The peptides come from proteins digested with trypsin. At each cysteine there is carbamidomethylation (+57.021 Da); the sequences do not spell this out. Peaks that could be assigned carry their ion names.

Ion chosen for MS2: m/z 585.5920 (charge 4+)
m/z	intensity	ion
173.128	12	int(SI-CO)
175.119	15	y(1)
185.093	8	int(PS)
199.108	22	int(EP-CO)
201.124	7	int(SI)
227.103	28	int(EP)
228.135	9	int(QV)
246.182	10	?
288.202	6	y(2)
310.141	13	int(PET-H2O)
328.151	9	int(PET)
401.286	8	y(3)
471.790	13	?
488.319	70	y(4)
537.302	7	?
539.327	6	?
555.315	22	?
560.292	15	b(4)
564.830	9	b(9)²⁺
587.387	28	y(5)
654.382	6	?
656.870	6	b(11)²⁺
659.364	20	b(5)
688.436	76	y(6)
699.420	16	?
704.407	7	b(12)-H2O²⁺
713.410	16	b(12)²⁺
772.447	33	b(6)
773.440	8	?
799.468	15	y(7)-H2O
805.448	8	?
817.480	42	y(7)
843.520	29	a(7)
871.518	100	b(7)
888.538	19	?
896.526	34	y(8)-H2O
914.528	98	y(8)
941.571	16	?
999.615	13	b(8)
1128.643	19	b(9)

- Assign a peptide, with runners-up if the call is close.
  1) RFQQVLVKEPSIPETVSILR - high

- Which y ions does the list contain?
  y1, y2, y3, y4, y5, y6, y7 and y8.

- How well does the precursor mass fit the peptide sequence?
  The m/z calculates to 585.5916, so the error is +0.7 ppm.

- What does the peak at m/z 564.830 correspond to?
  At m/z 564.830 the ion is b(9)²⁺, which denotes the first 9 residues (RFQQVLVKE), charge 2+.